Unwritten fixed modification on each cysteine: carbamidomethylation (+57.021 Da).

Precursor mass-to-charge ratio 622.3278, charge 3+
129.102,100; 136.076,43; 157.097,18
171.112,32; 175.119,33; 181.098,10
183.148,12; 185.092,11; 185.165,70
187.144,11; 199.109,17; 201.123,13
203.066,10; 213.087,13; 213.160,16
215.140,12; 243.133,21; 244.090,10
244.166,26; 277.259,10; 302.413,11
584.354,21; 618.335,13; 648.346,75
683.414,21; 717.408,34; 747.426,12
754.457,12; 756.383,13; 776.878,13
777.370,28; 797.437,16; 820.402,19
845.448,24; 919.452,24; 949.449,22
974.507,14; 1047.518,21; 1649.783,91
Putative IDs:
* RFVQSVSDQAVGM(+15.99)GVIR, 0.90
Formula: C79H133N25O25S
Monoisotopic mass: 1863.9625 Da
Share of listed intensity explained: 27%
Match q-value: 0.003
Precursor neutral mass: 1863.962 Da
Order not fixed by the main ion series: R1-S5, S7-D8, G12-I16
Fragment ions:
* 175.119 = y1
* 584.354 = y6-CH4SO
* 618.335 = b5
* 648.346 = y6
* 683.414 = y7-CH4SO
* 717.408 = b6
* 747.426 = y7
* 754.457 = y8-CH4SO
* 919.452 = b8
* 1047.518 = b9

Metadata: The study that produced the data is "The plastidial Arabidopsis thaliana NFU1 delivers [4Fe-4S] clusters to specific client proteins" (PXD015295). Sample: Arabidopsis thaliana. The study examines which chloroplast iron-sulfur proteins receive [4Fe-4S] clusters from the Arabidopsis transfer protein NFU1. Sample details: material: seedlings; time: 14 days; extract: anti-GFP co-immunoprecipitate. Digestion: trypsin. The peptides were measured on Q Exactive. Fragment peaks have been charge-reduced to 1+ wherever their charge could be determined.